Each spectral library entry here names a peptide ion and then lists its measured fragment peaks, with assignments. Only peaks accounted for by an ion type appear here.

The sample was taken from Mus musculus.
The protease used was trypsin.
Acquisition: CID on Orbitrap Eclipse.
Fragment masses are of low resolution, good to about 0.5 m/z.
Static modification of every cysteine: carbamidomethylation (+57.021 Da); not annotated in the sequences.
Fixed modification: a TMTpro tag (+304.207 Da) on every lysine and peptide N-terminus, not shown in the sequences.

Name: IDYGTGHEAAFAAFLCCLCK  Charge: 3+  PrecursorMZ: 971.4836
451.40	176	y1
533.31	62	b2
589.31	94	b8²⁺
611.41	352	y2
612.40	78	y2 13C
624.76	141	b9²⁺
660.51	667	b10²⁺
724.45	247	y3
725.26	53	y3 13C
734.24	518	b11²⁺
769.68	987	b12²⁺
796.11	62	b13-H2O²⁺
805.00	694	b13²⁺
854.49	50	b5
869.41	54	b14-H2O²⁺
878.82	999	b14²⁺
884.50	324	y4
885.45	59	y4 13C
911.53	54	b6
935.45	820	b15²⁺
1015.44	133	b16²⁺
1044.54	719	y5
1045.46	290	y5 13C
1048.63	61	b7
1152.03	422	b18²⁺
1157.49	445	y6
1158.60	212	y6 13C
1190.52	54	y18²⁺
1232.01	188	b19²⁺
1304.60	294	y7
1305.63	237	y7 13C
1375.72	207	y8
1446.85	190	y9
1447.79	101	y9 13C
Confidence in the match: firm, 99%